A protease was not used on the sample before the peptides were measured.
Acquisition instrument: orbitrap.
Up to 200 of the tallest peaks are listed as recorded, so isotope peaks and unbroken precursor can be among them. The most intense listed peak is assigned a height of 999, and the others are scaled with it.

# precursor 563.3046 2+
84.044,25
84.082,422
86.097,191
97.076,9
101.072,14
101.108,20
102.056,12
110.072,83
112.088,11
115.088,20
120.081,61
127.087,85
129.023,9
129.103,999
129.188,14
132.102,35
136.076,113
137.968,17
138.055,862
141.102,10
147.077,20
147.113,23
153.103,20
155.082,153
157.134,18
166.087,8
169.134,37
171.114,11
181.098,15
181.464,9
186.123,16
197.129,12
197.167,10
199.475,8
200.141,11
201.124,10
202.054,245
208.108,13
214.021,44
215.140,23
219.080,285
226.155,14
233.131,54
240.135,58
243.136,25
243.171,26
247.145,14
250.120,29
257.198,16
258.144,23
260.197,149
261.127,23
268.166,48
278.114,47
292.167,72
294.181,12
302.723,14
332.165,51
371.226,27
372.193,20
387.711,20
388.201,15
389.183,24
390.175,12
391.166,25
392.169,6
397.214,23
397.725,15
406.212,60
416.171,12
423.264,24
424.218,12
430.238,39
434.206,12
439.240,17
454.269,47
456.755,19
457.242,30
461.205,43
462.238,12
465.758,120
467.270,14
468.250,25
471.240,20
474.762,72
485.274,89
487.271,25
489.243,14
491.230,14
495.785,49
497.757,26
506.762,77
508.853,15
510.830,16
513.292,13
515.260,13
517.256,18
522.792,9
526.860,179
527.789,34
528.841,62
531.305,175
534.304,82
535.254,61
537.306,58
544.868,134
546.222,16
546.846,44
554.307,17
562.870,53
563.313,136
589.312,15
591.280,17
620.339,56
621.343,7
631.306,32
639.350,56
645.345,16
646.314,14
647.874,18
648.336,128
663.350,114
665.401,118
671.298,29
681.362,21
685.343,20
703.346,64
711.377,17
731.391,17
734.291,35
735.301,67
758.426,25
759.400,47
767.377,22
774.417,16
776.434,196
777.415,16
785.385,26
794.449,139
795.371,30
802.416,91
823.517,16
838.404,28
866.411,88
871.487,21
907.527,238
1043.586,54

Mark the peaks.
- 84.044: imm E-H2O
- 84.082: imm K-NH3
- 86.097: imm L/I
- 101.108: imm K
- 102.056: imm E
- 132.102: y1
- 136.076: imm Y
- 155.082: b2-CH4SO
- 219.080: b2
- 243.171: y2-NH3
- 260.197: y2
- 268.166: b3-CH4SO
- 332.165: b3
- 397.725: y6 2+
- 406.212: int. KNY
- 423.264: y3
- 454.269: y7 2+
- 461.205: b4
- 485.274: int. LEKN
- 489.243: b8-NH3 2+
- 495.785: y8-CH4SO 2+
- 497.757: b8 2+
- 527.789: y8 2+
- 531.305: parent-CH4SO 2+
- 534.304: int. KNYK
- 535.254: int. EKNY
- 537.306: y4
- 639.350: b6-CH4SO
- 665.401: y5
- 685.343: b6-H2O
- 703.346: b6
- 776.434: y6-H2O
- 777.415: y6-NH3
- 794.449: y6
- 802.416: b7-CH4SO
- 866.411: b7
- 907.527: y7

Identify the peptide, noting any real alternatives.
* AM[Oxidation]LEKNYKL (near certain, 99%)